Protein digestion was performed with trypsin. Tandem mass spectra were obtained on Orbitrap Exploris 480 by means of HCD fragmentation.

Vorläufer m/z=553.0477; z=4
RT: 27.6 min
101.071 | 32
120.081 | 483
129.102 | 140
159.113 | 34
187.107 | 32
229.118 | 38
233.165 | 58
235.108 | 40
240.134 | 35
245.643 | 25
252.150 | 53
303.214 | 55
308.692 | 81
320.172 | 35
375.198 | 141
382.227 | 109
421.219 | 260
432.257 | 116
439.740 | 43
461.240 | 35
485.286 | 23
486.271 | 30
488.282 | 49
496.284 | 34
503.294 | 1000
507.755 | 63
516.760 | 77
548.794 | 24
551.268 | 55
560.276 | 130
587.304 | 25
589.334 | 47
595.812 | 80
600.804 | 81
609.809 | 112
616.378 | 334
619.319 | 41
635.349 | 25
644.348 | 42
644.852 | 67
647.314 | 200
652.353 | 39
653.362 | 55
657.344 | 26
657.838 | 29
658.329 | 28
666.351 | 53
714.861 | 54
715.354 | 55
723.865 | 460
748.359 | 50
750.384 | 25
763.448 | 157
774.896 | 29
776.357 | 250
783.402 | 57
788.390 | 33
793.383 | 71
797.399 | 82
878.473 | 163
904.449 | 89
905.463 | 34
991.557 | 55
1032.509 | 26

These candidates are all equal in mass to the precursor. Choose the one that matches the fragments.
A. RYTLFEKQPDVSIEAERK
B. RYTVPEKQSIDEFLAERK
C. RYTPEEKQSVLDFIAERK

RYTPEEKQSVLDFIAERK, option C.

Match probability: 0.99
Peak identities: 101.071 (imm. Q), 120.081 (imm. F), 129.102 (y1-H2O), 159.113 (internal SV-CO), 187.107 (internal SV), 229.118 (internal LD), 252.150 (y4++), 303.214 (y2), 308.692 (y5++), 320.172 (b2), 382.227 (y6++), 421.219 (b3), 432.257 (y3), 439.740 (y7++), 461.240 (internal FIAE), 485.286 (y4-H2O), 486.271 (y4-NH3), 496.284 (y8++), 503.294 (y4), 507.755 (b8-H2O++), 516.760 (b8++), 548.794 (prec-NH3++++), 551.268 (b9-H2O++), 560.276 (b9++), 589.334 (y10++), 600.804 (b10-H2O++), 609.809 (b10++), 616.378 (y5), 619.319 (a5), 644.852 (y11-NH3++), 647.314 (b5), 653.362 (y11++), 657.344 (b11-H2O++), 657.838 (b11-NH3++), 666.351 (b11++), 714.861 (b12-H2O++), 715.354 (b12-NH3++), 723.865 (b12++), 748.359 (a6), 763.448 (y6), 776.357 (b6), 788.390 (b13-H2O++), 797.399 (b13++), 878.473 (y7), 904.449 (b7), 991.557 (y8), 1032.509 (b8)